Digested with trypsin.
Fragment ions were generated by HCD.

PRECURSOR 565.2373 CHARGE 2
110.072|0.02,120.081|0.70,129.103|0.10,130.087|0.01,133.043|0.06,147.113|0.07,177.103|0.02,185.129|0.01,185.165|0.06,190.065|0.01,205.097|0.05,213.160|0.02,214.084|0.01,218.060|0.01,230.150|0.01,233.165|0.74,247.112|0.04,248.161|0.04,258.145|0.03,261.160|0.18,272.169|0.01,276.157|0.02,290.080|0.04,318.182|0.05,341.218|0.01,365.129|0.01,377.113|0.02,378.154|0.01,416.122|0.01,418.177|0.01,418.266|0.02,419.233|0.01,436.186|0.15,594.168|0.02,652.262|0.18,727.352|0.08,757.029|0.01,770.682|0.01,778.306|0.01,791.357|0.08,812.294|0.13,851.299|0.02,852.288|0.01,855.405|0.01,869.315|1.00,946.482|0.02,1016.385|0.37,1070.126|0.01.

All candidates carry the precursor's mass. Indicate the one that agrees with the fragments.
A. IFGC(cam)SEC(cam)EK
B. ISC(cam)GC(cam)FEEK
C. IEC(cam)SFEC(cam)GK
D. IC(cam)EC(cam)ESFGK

A: IFGC(cam)SEC(cam)EK.

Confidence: secure, 99%
Ions assigned: y1+ +K at 147.113 | y2+ +E at 276.157 | y3+ +C(cam) at 436.186 | y5+ +SE at 652.262 | y6+ +C(cam) at 812.294 | y7+ +G at 869.315 | y8+ +F at 1016.385 | b2+ +IF at 261.160 | b3+ +G at 318.182 | y1-H2O+ at 129.103 | y1-NH3+ at 130.087 | y2-H2O+ at 258.145 | y3-H2O+ at 418.177 | y7-H2O+ at 851.299 | y7-NH3+ at 852.288 | a2+ at 233.165 | internal-FG-CO at 177.103 | internal-GC(cam)-CO at 190.065 | internal-FG at 205.097 | internal-GC(cam) at 218.060 | internal-EC(cam) at 290.080 | internal-FGC(cam) at 365.129 | internal-C(cam)SE at 377.113 | imm(F) at 120.081 | imm(C(cam)) at 133.043